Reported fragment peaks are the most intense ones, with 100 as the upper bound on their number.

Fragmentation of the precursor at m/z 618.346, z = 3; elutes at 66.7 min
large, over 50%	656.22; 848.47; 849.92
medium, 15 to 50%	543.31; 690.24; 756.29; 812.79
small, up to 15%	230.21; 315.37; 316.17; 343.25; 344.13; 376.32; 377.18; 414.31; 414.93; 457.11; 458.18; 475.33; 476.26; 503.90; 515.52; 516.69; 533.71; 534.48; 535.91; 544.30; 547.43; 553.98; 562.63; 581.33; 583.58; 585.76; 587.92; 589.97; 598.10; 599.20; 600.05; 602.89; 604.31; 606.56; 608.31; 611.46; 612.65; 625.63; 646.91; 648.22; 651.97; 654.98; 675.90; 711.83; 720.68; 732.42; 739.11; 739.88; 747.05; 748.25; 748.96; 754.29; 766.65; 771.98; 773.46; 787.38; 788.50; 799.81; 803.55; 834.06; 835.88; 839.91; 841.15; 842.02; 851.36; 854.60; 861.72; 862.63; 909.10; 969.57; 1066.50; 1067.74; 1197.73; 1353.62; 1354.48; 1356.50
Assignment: no confident match
Precursor neutral mass: 1852.016 Da

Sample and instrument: Species listed for the study: Homo sapiens and Mus musculus. The sample: material: sorted blood reticulocytes; method: TMT multiplexed, SPS-MS3 with FAIMS; fraction: BPRP fraction 10. Protease used: trypsin. Fragmentation type: CID. MS2 resolution: low (0.5 m/z tolerance).